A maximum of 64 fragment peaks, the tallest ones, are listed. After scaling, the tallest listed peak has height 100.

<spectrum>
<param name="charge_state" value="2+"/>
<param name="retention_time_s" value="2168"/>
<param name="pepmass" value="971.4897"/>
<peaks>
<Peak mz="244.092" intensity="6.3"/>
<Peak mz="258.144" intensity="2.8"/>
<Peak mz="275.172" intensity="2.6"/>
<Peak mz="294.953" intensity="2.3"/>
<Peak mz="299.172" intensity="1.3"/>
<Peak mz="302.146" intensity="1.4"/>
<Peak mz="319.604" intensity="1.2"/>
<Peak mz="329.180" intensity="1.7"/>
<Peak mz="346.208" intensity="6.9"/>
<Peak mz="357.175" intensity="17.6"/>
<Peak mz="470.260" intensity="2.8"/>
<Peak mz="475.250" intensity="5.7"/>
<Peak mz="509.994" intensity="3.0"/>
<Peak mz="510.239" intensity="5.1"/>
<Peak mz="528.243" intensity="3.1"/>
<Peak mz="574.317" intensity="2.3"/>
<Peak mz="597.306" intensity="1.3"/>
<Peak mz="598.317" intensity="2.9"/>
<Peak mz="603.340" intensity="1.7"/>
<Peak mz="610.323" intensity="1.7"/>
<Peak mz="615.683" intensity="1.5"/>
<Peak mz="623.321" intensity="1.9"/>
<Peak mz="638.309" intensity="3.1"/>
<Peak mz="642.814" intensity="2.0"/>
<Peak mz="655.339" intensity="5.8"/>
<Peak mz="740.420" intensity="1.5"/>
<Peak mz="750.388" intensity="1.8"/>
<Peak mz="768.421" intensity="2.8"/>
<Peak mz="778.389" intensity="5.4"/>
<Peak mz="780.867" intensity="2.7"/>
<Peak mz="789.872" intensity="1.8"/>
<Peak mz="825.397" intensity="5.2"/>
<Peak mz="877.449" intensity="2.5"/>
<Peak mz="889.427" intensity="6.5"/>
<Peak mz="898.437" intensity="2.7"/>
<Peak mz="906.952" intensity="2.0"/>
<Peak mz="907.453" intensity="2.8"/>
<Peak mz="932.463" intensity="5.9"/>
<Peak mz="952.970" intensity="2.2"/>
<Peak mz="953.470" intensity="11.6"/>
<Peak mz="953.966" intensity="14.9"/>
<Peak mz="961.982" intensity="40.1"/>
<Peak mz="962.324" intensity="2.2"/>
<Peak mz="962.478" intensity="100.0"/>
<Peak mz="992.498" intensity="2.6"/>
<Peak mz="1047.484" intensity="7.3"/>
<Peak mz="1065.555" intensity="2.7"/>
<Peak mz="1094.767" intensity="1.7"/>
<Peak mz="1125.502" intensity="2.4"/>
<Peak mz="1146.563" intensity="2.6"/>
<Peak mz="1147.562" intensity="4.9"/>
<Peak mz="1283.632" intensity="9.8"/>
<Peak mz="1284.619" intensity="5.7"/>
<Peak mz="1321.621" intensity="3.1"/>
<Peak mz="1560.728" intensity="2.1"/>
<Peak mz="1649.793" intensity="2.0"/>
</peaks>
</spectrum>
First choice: QPAFTIHVDEAEKEAQK selected as M+1 (85%)
Monoisotopic mass: 1939.9640 Da
Intensity explained: 66%
Backbone bonds with an ion: 9 of 16
Protein's organism: Homo sapiens
Observed mass: 1940.965 Da (M+1 peak)
Order taken from the database: P2-I6, E10-E12, Q16-K17
Labelled peaks:
275.172 → y2
346.208 → y3
475.250 → y4
603.340 → y5
932.463 → y8
1047.484 → y9
1146.563 → y10
1283.632 → y11
906.952 → y16(2+)
258.144 → y2-NH3
329.180 → y3-NH3
898.437 → y16-NH3(2+)
528.243 → b5-NH3
778.389 → b7-NH3
877.449 → b8-NH3
992.498 → b9-NH3
1321.621 → b12-NH3
789.872 → b14-NH3(2+)
1649.793 → b15-NH3
825.397 → b15-NH3(2+)
889.427 → b16-NH3(2+)
961.982 → parent-H2O(2+)
962.478 → parent-NH3(2+)
907.453 → y16(2+) M+1
1147.562 → y10 M+1

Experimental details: The sample was taken from Homo sapiens. Cleavage enzyme: trypsin. Frag. method: HCD.